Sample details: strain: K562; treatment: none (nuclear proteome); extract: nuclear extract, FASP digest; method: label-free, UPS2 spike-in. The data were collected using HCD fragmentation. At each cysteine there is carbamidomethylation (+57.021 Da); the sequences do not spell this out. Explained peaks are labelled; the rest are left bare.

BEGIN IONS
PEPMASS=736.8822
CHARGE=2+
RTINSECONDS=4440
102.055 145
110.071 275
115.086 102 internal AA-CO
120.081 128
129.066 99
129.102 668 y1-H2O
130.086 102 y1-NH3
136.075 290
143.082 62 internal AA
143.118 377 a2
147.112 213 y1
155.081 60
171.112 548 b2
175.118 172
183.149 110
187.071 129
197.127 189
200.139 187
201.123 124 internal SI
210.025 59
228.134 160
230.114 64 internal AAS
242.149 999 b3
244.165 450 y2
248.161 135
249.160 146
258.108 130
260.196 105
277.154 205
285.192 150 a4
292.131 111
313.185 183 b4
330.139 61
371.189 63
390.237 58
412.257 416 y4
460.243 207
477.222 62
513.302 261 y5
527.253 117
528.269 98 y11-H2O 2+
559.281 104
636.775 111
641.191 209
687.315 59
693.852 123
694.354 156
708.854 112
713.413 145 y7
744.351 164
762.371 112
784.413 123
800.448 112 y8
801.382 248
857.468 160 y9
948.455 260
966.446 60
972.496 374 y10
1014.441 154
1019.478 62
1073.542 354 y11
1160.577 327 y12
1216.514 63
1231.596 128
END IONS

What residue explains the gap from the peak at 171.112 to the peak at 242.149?
Gap of 71.037 observed, consistent with residue mass 71.037 for alanine (A).

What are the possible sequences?
GLAASTN[Deamidated]GSSITPAPK (prob. 0.99)

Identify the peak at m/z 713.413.
The peak at m/z 713.413 comes from y7, that is, the last 7 residues (SITPAPK), charge 1+.

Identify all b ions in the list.
b2, b3 and b4.

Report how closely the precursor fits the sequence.
m/z (calc) = 736.8832; error = -1.4 ppm.